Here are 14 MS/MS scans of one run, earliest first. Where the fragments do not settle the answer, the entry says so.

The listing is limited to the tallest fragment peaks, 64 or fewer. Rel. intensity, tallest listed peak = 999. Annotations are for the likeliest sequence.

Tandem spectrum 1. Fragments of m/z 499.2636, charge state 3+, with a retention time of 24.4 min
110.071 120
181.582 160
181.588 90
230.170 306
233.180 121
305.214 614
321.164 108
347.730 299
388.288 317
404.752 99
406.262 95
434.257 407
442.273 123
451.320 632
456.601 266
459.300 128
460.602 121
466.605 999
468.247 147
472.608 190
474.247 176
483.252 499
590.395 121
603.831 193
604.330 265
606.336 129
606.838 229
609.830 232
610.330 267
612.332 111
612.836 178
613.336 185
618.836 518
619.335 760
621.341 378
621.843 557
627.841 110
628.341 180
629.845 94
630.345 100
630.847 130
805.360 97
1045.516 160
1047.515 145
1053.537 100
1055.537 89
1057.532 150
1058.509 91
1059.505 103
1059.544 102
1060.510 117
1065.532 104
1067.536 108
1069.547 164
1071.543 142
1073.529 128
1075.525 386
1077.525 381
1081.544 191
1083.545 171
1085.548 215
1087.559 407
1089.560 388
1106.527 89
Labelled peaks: {"451.32": "y1", "347.73": "y3^2", "404.75": "y4^2", "434.26": "b1", "590.40": "y2-NH3", "1045.52": "y6-NH3", "474.25": "b6-H3PO4^2", "406.26": "a1", "466.61": "parent-H3PO4^3", "305.21": "cleaved tag"}
Proposed peptide: [TMTpro]-ESS[Phospho]NSRK[TMTpro]
Probability: 50%
Also possible: [TMTpro]-ES[Phospho]SNSRK[TMTpro] (45%)
Positional isomers that this scan does not fully resolve.

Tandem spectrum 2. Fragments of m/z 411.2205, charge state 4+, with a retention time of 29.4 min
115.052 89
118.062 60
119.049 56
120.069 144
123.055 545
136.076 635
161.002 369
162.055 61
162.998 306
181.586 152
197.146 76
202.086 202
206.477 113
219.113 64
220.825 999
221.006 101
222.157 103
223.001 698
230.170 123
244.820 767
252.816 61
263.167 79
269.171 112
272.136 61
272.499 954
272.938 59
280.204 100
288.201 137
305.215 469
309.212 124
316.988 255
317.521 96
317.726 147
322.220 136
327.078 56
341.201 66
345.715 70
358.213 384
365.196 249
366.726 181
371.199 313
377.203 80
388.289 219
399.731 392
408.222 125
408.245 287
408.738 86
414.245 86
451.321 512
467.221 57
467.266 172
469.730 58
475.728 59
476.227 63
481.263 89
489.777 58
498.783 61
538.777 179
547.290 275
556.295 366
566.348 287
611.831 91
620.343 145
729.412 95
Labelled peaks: {"451.32": "y1", "566.35": "y2", "729.41": "y3", "309.21": "b2^2", "206.48": "b2^3", "366.73": "b3^2", "244.82": "b3^3", "358.21": "b3-NH3^2", "408.25": "b4-H3PO4^2", "489.78": "b5-H3PO4^2", "547.29": "b6-H3PO4^2", "136.08": "immonium Y", "305.22": "cleaved tag"}
Proposed peptide: [TMTpro]-RRDT[Phospho]YDK[TMTpro]
Probability: 95%

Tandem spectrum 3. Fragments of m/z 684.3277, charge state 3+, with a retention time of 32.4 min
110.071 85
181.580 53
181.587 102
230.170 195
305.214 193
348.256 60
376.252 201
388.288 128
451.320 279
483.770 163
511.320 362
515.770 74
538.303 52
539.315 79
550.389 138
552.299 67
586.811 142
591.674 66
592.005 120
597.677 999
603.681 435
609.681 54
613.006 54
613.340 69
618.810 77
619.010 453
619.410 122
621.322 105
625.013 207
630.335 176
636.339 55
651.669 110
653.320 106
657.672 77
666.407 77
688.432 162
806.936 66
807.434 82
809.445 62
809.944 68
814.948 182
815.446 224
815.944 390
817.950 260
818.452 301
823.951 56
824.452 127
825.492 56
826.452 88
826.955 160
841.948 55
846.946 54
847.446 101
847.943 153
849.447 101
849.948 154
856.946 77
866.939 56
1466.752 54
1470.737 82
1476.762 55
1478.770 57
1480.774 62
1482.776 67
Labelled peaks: {"451.32": "y1", "550.39": "y2", "376.25": "b1", "539.32": "b2", "515.77": "b6^2", "619.41": "y3-H3PO4", "618.81": "b8-H3PO4^2", "348.26": "a1", "511.32": "a2", "651.67": "parent-H3PO4^3", "110.07": "immonium H", "305.21": "cleaved tag"}
Proposed peptide: [TMTpro]-AYM[Oxidation]TSRHS[Phospho]S[Phospho]VK[TMTpro]
Probability: 85%
Also possible: [TMTpro]-AYM[Oxidation]TS[Phospho]RHSS[Phospho]VK[TMTpro] (5%)
Positional isomers that this scan does not fully resolve.

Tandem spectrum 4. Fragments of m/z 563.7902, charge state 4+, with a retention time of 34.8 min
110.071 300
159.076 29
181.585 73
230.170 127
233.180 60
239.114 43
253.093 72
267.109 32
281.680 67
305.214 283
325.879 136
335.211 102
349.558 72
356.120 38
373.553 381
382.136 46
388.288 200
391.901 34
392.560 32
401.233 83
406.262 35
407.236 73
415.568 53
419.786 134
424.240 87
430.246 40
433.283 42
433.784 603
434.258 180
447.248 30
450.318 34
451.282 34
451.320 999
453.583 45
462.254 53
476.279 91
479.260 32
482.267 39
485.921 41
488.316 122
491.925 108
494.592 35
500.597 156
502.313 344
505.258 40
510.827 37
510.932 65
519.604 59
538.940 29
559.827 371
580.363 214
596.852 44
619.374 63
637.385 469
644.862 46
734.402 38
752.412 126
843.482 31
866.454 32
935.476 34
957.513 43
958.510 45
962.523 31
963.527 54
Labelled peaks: {"451.32": "y1", "580.36": "y2", "637.39": "y3", "752.41": "y4", "866.45": "y5", "434.26": "b1", "433.78": "b2^2", "502.31": "b3^2", "335.21": "b3^3", "559.83": "b4^2", "373.55": "b4^3", "407.24": "b5^3", "281.68": "y2-H2O^2", "619.37": "y3-H2O", "734.40": "y4-H2O", "935.48": "y6-H3PO4", "644.86": "b6-H3PO4^2", "406.26": "a1", "253.09": "HD internal", "110.07": "immonium H", "305.21": "cleaved tag"}
Proposed peptide: [TMTpro]-EK[TMTpro]HDTS[Phospho]NDGEK[TMTpro]
Probability: 80%
Also possible: [TMTpro]-EK[TMTpro]HDT[Phospho]SNDGEK[TMTpro] (20%)
Positional isomers that this scan does not fully resolve.

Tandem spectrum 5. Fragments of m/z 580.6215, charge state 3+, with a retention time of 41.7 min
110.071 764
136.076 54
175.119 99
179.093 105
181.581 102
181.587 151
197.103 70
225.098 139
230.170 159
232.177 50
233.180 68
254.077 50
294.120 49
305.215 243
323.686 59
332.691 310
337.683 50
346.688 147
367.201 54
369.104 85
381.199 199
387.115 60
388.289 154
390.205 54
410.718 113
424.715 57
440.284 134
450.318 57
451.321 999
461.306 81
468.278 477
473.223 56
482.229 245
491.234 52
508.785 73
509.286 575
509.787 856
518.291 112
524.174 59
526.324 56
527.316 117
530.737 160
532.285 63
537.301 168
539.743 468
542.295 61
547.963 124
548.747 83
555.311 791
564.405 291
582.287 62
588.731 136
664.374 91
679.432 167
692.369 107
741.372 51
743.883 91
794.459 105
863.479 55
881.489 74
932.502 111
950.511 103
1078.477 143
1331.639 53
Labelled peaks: {"451.32": "y1", "564.41": "y2", "679.43": "y3", "794.46": "y4", "881.49": "y5", "468.28": "b1", "555.31": "b2", "692.37": "b3", "346.69": "b3^2", "588.73": "b7^2", "863.48": "y5-H2O", "950.51": "y6-H3PO4", "537.30": "b2-H2O", "337.68": "b3-H2O^2", "381.20": "b4-H3PO4^2", "424.72": "b5-H3PO4^2", "482.23": "b6-H3PO4^2", "1078.48": "b7-H3PO4", "539.74": "b7-H3PO4^2", "440.28": "a1", "527.32": "a2", "664.37": "a3", "547.96": "parent-H3PO4^3", "197.10": "SH-CO internal", "225.10": "SH internal", "110.07": "immonium H", "136.08": "immonium Y", "305.22": "cleaved tag"}
Proposed peptide: [TMTpro]-YSHS[Phospho]SDDIK[TMTpro]
Probability: 90%
Also possible: [TMTpro]-YSHSS[Phospho]DDIK[TMTpro] (10%)
Positional isomers that this scan does not fully resolve.

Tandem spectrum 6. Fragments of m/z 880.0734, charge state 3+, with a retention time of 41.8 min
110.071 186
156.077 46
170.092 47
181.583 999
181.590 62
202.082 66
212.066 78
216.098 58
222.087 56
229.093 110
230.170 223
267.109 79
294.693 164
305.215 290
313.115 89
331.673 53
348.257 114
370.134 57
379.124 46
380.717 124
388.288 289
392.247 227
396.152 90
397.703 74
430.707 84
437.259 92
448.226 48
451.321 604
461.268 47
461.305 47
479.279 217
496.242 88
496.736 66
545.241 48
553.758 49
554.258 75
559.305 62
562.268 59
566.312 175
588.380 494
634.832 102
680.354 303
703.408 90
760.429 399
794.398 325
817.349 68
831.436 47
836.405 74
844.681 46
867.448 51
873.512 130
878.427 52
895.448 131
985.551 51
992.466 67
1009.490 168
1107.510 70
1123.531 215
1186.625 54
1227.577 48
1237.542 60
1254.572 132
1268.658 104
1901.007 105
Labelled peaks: {"451.32": "y1", "588.38": "y2", "294.69": "y2^2", "703.41": "y3", "760.43": "y4", "380.72": "y4^2", "873.51": "y5", "437.26": "y5^2", "392.25": "b1", "479.28": "b2", "566.31": "b3", "680.35": "b4", "794.40": "b5", "895.45": "b6", "1009.49": "b7", "1123.53": "b8", "1254.57": "b9", "461.27": "b2-H2O", "878.43": "b6-NH3", "992.47": "b7-NH3", "1237.54": "b9-NH3", "867.45": "a6", "202.08": "SN internal", "216.10": "NT internal", "229.09": "NN internal", "110.07": "immonium H", "305.22": "cleaved tag"}
Proposed peptide: [TMTpro]-SSSNNTNNMTS[Phospho]NEIGDHK[TMTpro]
Probability: 80%
Also possible: [TMTpro]-SSSNNTNNMT[Phospho]SNEIGDHK[TMTpro] (20%)
Positional isomers that this scan does not fully resolve.

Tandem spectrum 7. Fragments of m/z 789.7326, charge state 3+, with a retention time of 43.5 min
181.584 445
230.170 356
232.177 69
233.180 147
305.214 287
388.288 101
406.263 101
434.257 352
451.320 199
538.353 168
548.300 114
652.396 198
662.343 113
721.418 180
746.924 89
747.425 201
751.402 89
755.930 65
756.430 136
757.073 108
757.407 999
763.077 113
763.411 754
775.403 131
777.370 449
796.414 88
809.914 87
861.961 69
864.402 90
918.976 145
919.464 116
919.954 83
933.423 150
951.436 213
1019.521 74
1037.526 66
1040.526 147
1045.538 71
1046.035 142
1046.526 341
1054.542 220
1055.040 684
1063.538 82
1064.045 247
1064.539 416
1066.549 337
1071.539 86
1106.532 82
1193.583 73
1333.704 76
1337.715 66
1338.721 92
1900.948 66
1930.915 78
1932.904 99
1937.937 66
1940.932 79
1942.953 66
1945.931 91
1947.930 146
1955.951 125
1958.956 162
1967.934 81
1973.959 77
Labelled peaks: {"451.32": "y1", "538.35": "y2", "652.40": "y3", "434.26": "b1", "548.30": "b2", "662.34": "b3", "777.37": "b4", "864.40": "b5", "951.44": "b6", "721.42": "y4-H3PO4", "746.92": "y11-H3PO4^2", "933.42": "b6-H2O", "406.26": "a1", "757.07": "parent-H3PO4^3", "305.21": "cleaved tag"}
Proposed peptide: [TMTpro]-ENNDSSIQSIRS[Phospho]NSK[TMTpro]
Probability: 90%
Also possible: [TMTpro]-ENNDSSIQS[Phospho]IRSNSK[TMTpro] (10%)
Positional isomers that this scan does not fully resolve.

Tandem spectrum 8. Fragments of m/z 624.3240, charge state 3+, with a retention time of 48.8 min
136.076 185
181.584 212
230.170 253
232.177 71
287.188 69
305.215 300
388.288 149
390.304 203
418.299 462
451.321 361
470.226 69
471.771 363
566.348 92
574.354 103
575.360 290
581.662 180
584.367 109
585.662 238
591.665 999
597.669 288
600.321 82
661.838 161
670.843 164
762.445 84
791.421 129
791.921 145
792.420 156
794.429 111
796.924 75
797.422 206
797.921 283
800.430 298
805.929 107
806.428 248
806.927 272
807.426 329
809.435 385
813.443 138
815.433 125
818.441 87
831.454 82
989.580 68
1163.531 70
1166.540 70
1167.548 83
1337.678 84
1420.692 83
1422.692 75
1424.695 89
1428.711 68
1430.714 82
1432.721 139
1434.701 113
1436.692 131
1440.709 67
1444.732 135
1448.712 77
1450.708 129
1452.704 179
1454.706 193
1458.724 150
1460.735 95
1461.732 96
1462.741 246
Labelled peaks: {"451.32": "y1", "566.35": "y2", "471.77": "y5^2", "600.32": "y7^2", "418.30": "b1", "762.45": "y4-NH3", "574.35": "b3-H3PO4", "831.45": "b5-H3PO4", "661.84": "b9-H3PO4^2", "390.30": "a1", "591.67": "parent-H3PO4^3", "136.08": "immonium Y", "305.22": "cleaved tag"}
Proposed peptide: [TMTpro]-ISS[Phospho]QEYRGDK[TMTpro]
Probability: 75%
Also possible: [TMTpro]-IS[Phospho]SQEYRGDK[TMTpro] (25%)
Positional isomers that this scan does not fully resolve.

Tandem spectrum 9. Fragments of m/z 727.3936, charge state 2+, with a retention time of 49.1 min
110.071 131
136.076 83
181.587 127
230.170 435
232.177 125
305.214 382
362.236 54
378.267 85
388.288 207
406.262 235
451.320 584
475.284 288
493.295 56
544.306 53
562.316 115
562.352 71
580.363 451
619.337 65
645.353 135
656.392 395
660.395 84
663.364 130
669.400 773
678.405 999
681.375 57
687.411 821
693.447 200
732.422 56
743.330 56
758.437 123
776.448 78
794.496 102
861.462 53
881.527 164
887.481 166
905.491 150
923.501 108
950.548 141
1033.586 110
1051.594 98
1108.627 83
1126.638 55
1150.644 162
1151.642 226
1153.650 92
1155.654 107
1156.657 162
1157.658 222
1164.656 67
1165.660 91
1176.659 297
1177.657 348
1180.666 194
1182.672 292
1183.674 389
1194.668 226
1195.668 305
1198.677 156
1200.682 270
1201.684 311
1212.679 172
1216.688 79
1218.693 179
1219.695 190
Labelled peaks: {"451.32": "y1", "580.36": "y2", "693.45": "y3", "794.50": "y4", "881.53": "y5", "406.26": "b1", "562.35": "y2-H2O", "950.55": "y6-H3PO4", "475.28": "b2-H3PO4", "562.32": "b3-H3PO4", "663.36": "b4-H3PO4", "743.33": "b4-H2O", "776.45": "b5-H3PO4", "905.49": "b6-H3PO4", "378.27": "a1", "678.41": "parent-H3PO4^2", "305.21": "cleaved tag"}
Proposed peptide: [TMTpro]-TS[Phospho]STIEK[TMTpro]
Probability: 60%
Also possible: [TMTpro]-TSS[Phospho]TIEK[TMTpro] (40%)
Positional isomers that this scan does not fully resolve.

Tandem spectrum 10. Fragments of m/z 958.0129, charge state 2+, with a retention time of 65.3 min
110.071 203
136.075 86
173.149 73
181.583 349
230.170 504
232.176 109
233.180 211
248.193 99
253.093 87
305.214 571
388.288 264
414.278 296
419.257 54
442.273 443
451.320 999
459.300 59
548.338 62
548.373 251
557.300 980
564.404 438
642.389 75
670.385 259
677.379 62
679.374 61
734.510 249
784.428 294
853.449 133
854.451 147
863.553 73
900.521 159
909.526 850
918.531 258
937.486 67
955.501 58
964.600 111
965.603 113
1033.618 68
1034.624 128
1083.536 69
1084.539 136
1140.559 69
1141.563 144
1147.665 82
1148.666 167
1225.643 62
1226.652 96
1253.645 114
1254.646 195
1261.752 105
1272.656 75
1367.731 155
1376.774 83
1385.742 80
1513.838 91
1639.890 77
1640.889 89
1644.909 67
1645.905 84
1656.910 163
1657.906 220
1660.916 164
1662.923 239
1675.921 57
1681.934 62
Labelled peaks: {"451.32": "y1", "564.40": "y2", "734.51": "y4", "863.55": "y5", "964.60": "y6", "442.27": "b1", "557.30": "b2", "670.39": "b3", "784.43": "b4", "1033.62": "y7-H3PO4", "1147.67": "y8-H3PO4", "853.45": "b5-H3PO4", "1083.54": "b7-H3PO4", "1140.56": "b8-H3PO4", "1253.65": "b9-H3PO4", "414.28": "a1", "642.39": "a3", "110.07": "immonium H", "305.21": "cleaved tag", "965.60": "y6 13C"}
Proposed peptide: [TMTpro]-HDINS[Phospho]TEGIIK[TMTpro]
Probability: 98%

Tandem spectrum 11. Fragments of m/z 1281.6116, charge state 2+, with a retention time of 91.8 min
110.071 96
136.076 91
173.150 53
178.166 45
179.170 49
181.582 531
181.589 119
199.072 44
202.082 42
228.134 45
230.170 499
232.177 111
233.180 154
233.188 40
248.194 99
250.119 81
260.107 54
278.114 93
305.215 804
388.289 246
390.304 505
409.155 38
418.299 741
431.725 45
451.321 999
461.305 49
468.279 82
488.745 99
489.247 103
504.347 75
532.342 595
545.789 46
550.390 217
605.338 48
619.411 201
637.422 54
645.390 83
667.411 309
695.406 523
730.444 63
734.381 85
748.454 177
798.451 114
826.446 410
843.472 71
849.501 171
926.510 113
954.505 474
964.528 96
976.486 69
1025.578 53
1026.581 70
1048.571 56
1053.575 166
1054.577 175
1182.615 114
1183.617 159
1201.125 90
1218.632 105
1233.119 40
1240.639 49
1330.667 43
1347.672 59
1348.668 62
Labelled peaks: {"451.32": "y1", "550.39": "y2", "418.30": "b1", "532.34": "b2", "695.41": "b3", "826.45": "b4", "954.51": "b5", "1053.58": "b6", "1182.62": "b7", "619.41": "y3-H3PO4", "748.45": "y4-H3PO4", "849.50": "y5-H3PO4", "964.53": "y6-H3PO4", "390.30": "a1", "504.35": "a2", "667.41": "a3", "798.45": "a4", "926.51": "a5", "1025.58": "a6", "228.13": "QV internal", "250.12": "NY-CO internal", "260.11": "MQ internal", "278.11": "NY internal", "409.16": "NYM internal", "136.08": "immonium Y", "305.22": "cleaved tag", "1054.58": "b6 13C", "1183.62": "b7 13C"}
Proposed peptide: [TMTpro]-INYMQVEGNM[Oxidation]DTES[Phospho]VK[TMTpro]
Probability: 70%
Also possible: [TMTpro]-INYMQVEGNM[Oxidation]DT[Phospho]ESVK[TMTpro] (30%)
Positional isomers that this scan does not fully resolve.

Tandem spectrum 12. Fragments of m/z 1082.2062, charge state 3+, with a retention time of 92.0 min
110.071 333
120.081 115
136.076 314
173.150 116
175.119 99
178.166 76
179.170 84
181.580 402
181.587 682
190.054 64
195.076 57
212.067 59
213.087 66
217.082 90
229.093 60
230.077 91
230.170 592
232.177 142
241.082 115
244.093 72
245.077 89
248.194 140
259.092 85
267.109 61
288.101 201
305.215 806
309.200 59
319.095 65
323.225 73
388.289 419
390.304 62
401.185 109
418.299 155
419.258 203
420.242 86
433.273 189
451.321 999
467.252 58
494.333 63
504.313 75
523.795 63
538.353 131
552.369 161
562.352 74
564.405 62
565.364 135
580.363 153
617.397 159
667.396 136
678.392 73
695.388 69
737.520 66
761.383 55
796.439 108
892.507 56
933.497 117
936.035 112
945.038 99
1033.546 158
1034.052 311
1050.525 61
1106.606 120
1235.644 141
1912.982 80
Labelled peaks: {"451.32": "y1", "552.37": "y2", "667.40": "y3", "796.44": "y4", "933.50": "y5", "467.25": "y5^2", "523.80": "y6^2", "433.27": "b1", "504.31": "b2", "617.40": "b3", "892.51": "b6", "1106.61": "b8", "1235.64": "b9", "110.07": "immonium H", "305.22": "cleaved tag"}
Proposed peptide: [TMTpro]-QALSTSVDEPELS[Phospho]DTLQLHEDTK[TMTpro]
Probability: 65%
Also possible: [TMTpro]-QALSTSVDEPELSDT[Phospho]LQLHEDTK[TMTpro] (35%)
Positional isomers that this scan does not fully resolve.

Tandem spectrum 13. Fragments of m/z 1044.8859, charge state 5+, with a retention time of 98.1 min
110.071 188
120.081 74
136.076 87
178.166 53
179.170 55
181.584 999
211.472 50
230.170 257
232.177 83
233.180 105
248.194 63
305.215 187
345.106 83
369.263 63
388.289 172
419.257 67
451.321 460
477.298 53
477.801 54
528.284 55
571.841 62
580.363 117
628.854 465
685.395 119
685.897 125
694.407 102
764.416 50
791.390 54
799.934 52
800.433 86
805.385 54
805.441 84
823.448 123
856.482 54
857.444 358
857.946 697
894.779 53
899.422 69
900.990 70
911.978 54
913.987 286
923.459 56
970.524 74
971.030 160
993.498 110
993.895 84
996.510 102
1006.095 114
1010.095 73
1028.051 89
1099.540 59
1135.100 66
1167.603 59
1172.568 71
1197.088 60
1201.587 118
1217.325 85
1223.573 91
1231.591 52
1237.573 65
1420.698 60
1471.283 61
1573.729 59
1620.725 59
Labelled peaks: {"451.32": "y1", "580.36": "y2", "694.41": "y3", "823.45": "y4", "369.26": "b1^2", "477.30": "b3^2", "628.85": "b6^2", "685.40": "b7^2", "799.93": "b9^2", "857.44": "b10^2", "913.99": "b11^2", "970.52": "b12^2", "805.44": "y4-H2O", "1223.57": "y8-H3PO4", "345.11": "NDD internal", "110.07": "immonium H", "120.08": "immonium F", "305.22": "cleaved tag", "477.80": "b3^2 13C", "685.90": "b7^2 13C", "800.43": "b9^2 13C", "857.95": "b10^2 13C", "971.03": "b12^2 13C"}
Proposed peptide: [TMTpro]-K[TMTpro]SETSDINDDLINVDM[Oxidation]HEFS[Phospho]NNEK[TMTpro]DES[Phospho]SDENEK[TMTpro]
Probability: 45%
Also possible: [TMTpro]-K[TMTpro]SETSDINDDLINVDM[Oxidation]HEFS[Phospho]NNEK[TMTpro]DESS[Phospho]DENEK[TMTpro] (40%); something else (15%)
Positional isomers that this scan does not fully resolve.

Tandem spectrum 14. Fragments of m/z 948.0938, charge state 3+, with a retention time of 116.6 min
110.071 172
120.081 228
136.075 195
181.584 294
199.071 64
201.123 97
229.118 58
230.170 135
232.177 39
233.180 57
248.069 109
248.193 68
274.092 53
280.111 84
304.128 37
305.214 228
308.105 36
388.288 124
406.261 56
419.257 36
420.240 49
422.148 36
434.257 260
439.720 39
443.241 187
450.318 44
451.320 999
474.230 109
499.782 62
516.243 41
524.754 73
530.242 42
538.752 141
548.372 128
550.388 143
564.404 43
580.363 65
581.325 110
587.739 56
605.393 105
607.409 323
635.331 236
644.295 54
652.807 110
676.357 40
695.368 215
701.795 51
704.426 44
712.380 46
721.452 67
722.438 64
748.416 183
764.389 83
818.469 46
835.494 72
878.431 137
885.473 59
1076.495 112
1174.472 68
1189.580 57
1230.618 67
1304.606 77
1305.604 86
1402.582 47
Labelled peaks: {"451.32": "y1", "550.39": "y2", "607.41": "y3", "721.45": "y4", "835.49": "y5", "434.26": "b1", "581.33": "b2", "695.37": "b3", "704.43": "y4-NH3", "818.47": "y5-NH3", "764.39": "b4-H3PO4", "878.43": "b5-H3PO4", "1174.47": "b7-H3PO4", "1402.58": "b9-H3PO4", "406.26": "a1", "201.12": "IS internal", "229.12": "ID internal", "248.07": "SC[Carbamidomethyl] internal", "280.11": "C[Carbamidomethyl]F-CO internal", "308.11": "C[Carbamidomethyl]F internal", "422.15": "C[Carbamidomethyl]FN internal", "120.08": "immonium F", "305.21": "cleaved tag"}
Proposed peptide: [TMTpro]-EFNS[Phospho]NS[Phospho]EIDISC[Carbamidomethyl]FNNGVK[TMTpro]
Probability: 99%

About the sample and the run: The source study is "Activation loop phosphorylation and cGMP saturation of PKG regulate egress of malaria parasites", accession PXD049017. Sample origin: Plasmodium falciparum 3D7. Conditions of this sample: strain: 3D7; material: schizonts; treatment: compound 2 for 2 h then washout for 15 min; extract: phosphopeptides (SMOAC TiO2 and Fe-NTA), high pH reversed-phase fraction; tmt mix: PKG-GFP control, pkg T695A and pkg T695E lines (rapamycin treated), 3 biological x 2 technical replicates; fraction: 4. The proteins were cleaved with trypsin. The peptide ions were fragmented by HCD; the mass spectrometer was Orbitrap Eclipse.